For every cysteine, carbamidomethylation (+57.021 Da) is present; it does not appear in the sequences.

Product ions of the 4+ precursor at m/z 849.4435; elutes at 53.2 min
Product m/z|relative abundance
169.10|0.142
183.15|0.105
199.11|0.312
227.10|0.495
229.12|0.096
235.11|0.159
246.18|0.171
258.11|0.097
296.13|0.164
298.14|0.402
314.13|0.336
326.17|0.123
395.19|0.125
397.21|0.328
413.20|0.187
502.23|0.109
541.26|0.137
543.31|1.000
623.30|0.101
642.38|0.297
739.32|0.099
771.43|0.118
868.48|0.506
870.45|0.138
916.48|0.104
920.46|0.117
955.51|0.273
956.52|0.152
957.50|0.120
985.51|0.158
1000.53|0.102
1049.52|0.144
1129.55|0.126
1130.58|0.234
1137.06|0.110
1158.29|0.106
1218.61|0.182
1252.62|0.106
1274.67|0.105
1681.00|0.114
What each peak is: 246.18 = y2 | 296.13 = internal PES-H2O | 298.14 = internal PAE | 314.13 = internal PES | 326.17 = internal PEV | 397.21 = internal EVPA | 413.20 = internal PESV | 541.26 = internal PESVQ | 543.31 = y5 | 623.30 = internal PEVPAE | 642.38 = y6 | 771.43 = y7 | 868.48 = y8 | 955.51 = y9
Putative peptide: AALPESVQESITEDKKEAVVESVSPEVPAEVK
Conf.: 60%
Other possibilities: none of these (confidence 40%)

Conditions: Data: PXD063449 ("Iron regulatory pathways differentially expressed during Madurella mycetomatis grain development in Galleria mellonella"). The sample analysed here came from Madurella mycetomatis. Sample conditions: strain: MM55; material: mycelia; treatment: iron limitation; time: 7 days; medium: iron-deplete yeast nitrogen base with glucose and glutamine, pH 6.5; extract: SDS lysate, FASP tryptic digest. Digested with trypsin. Spectra were acquired by HCD fragmentation; the instrument was Q Exactive.